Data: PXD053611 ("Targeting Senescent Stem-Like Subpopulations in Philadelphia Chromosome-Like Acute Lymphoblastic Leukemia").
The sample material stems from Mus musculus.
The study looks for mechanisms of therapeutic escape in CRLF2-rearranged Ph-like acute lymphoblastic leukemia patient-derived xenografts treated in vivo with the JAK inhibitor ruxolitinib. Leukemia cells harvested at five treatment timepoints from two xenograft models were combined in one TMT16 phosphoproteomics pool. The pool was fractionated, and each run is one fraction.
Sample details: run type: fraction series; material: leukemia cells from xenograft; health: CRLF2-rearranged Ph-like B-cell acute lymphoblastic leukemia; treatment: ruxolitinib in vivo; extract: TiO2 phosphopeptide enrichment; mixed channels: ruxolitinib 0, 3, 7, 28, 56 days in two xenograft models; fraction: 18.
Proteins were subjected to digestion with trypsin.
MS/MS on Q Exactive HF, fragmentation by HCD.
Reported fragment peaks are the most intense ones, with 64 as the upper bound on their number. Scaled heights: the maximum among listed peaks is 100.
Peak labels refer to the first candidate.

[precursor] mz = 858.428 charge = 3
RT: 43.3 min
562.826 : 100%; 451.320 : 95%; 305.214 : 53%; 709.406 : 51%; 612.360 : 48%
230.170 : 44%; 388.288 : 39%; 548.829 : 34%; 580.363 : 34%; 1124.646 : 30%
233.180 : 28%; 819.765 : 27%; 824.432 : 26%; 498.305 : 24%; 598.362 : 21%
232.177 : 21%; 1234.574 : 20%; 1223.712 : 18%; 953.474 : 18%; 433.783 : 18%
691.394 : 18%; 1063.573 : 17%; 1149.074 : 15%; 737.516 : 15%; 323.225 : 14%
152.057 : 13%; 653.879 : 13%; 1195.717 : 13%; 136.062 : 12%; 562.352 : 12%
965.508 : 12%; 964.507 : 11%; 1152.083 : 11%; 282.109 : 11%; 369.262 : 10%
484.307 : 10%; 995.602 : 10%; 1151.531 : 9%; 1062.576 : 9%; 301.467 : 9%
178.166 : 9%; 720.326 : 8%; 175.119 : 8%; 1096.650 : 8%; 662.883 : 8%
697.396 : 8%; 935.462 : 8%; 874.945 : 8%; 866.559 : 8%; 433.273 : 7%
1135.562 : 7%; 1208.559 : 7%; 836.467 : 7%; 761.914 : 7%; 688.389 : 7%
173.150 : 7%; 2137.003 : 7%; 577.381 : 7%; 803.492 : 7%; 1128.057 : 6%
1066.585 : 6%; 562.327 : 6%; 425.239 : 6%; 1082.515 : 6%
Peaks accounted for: 451.320: y1 +K[TMTpro]; 580.363: y2 +E; 709.406: y3 +E; 824.432: y4 +D; 953.474: y5 +E; 1082.515: y6 +E; 737.516: b1 +[TMTpro]-K[TMTpro]; 369.262: b1(2+); 866.559: b2 +E; 433.783: b2(2+); 995.602: b3 +E; 498.305: b3(2+); 1124.646: b4 +E; 562.826: b4(2+); 1223.712: b5 +V; 612.360: b5(2+); 662.883: b6(2+) +T; 562.352: y2-18; 691.394: y3-18; 935.462: y5-18; 1151.531: y7-98; 653.879: b6-18(2+); 697.396: b7-98(2+); 761.914: b8-98(2+); 1096.650: a4; 1195.717: a5; 305.214: tag ion
Candidate sequences:
1) [TMTpro]-K[TMTpro]EEEVTS[Phospho]EEDEEK[TMTpro], 80%
2) [TMTpro]-K[TMTpro]EEEVT[Phospho]SEEDEEK[TMTpro], 20%
Positional isomers that this scan does not fully resolve.
Organism: Mus musculus; Observed mass: 2572.262 Da